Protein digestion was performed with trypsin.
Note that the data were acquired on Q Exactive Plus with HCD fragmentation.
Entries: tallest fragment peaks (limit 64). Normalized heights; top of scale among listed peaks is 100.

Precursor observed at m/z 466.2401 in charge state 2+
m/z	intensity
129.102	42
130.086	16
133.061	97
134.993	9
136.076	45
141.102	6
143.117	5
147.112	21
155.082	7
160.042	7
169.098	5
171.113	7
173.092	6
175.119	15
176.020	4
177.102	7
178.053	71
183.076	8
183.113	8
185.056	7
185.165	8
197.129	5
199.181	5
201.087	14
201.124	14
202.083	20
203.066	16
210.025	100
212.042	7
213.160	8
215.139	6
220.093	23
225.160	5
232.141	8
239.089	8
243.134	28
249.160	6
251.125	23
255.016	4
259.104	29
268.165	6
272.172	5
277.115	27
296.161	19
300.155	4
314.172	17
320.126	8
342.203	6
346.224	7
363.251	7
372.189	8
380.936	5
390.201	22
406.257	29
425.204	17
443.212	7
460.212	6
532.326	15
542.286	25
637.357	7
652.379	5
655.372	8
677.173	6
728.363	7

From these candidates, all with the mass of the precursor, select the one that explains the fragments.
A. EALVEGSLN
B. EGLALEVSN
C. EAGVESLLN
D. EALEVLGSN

D, peptide EALEVLGSN. b and y ions matched: 5 for A, 3 for B, 2 for C and 9 for D.

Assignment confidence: confident, 99%
Ion assignments: y1 = 133.061, y3-H2O = 259.104, y3 = 277.115, b5 = 542.286, y2 = 220.093, y4 = 390.201, y2-H2O = 202.083, b3-H2O = 296.161, b3 = 314.172, b4-H2O = 425.204, y2-NH3 = 203.066, b2 = 201.087, b6 = 655.372, y4-H2O = 372.189, b2-H2O = 183.076, b4 = 443.212, b6-H2O = 637.357, a2 = 173.092, LEV internal = 342.203